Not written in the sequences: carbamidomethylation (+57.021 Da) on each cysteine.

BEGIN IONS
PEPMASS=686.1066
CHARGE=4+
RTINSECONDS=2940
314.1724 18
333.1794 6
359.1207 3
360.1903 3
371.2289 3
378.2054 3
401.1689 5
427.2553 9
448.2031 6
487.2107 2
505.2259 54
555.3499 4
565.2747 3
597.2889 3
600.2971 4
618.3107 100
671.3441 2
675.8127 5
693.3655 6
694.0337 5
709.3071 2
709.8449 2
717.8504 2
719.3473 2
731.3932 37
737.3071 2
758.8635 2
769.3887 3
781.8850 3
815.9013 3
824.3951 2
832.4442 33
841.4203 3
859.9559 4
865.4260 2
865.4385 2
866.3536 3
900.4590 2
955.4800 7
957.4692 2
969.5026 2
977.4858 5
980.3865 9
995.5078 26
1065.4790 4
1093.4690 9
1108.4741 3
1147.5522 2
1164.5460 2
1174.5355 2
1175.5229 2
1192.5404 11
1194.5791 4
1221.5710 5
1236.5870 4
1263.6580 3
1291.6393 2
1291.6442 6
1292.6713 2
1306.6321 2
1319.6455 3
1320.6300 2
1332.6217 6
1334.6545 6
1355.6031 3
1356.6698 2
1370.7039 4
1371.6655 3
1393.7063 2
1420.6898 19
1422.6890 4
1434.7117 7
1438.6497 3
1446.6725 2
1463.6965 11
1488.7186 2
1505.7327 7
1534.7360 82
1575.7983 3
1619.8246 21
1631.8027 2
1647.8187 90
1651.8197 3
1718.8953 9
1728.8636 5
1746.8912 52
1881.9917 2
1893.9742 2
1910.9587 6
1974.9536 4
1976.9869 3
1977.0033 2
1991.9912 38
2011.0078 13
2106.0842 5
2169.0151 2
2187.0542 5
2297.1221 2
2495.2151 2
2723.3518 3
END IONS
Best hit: AIELKPDMANAHQ[+0.9840]NLVYTIIGDDAK
Reliability: medium, 70%
Also possible: AIELKPDMANAHQN[+0.9840]LVYTIIGDDAK - very low, 15%; AIELKPDMAN[+0.9840]AHQNLVYTIIGDDAK - very low, 10%
The site of the modification is ambiguous.
Neutral mass: 2740.397 Da
Peak labels (first sequence):
314.1724	b3
333.1794	y3
359.1207	int(GDDA)
360.1903	int(YTI-H2O)
371.2289	int(ELK)
378.2054	int(YTI)
401.1689	int(IGDD)
427.2553	b4
448.2031	y4
487.2107	y5-H2O
505.2259	y5
555.3499	b5
600.2971	y6-H2O
618.3107	y6
731.3932	y7
758.8635	b14-H2O^2+
815.9013	b15-NH3^2+
832.4442	y8
865.4385	b16-NH3^2+
955.4800	b17^2+
969.5026	b9
977.4858	y9-H2O
995.5078	y9
1263.6580	a12
1291.6442	b12
1420.6898	b13
1534.7360	b14
1619.8246	a15
1647.8187	b15
1718.8953	a16
1728.8636	b16-H2O
1746.8912	b16
1974.9536	y18
2011.0078	b18
2106.0842	b19-H2O
2169.0151	y20-H2O
2187.0542	y20
2297.1221	y21-H2O

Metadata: Sampled organism(s): Chryseobacterium nematophagum. Sample details: material: culture supernatant (secreted proteins); genotype: wild type; time: overnight culture; extract: TCA precipitation. The proteins were cleaved with trypsin. Measured on timsTOF HT.